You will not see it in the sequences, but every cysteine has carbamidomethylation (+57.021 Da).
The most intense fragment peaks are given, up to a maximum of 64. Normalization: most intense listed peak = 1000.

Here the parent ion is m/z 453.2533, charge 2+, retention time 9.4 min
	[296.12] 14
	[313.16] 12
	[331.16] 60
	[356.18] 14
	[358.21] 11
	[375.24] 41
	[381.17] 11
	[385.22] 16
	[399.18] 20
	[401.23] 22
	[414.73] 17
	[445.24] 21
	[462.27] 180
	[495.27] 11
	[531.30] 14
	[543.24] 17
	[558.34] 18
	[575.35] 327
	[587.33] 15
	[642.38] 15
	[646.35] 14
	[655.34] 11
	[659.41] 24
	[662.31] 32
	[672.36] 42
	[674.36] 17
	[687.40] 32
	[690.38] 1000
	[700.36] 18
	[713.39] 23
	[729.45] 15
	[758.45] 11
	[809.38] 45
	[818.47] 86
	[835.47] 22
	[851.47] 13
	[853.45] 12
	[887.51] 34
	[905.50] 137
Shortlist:
1) SKDLSTVR [99%]
Elemental formula: C37H68N12O14
Calculated monoisotopic mass: 904.4978 Da
Mass error: -6.3 ppm
From protein: Polysaccharide export protein (Fjoh_0353, A5FN31)
Location: 27-34
Protein's organism: Flavobacterium johnsoniae
Order not fixed by the main ion series: T6-R8
Peak assignments:
ion	m/z
y3	375.24
y4	462.27
y5	575.35
y6	690.38
y7	818.47
b3	331.16
y3-NH3	358.21
y4-NH3	445.24
y6-H2O	672.36
y7-NH3^2+	401.23
b7-H2O	713.39
precursor	905.50

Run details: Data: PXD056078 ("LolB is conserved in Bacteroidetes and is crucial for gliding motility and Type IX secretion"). Sample from Flavobacterium johnsoniae. Enzyme: trypsin. The peptides were measured on timsTOF Pro.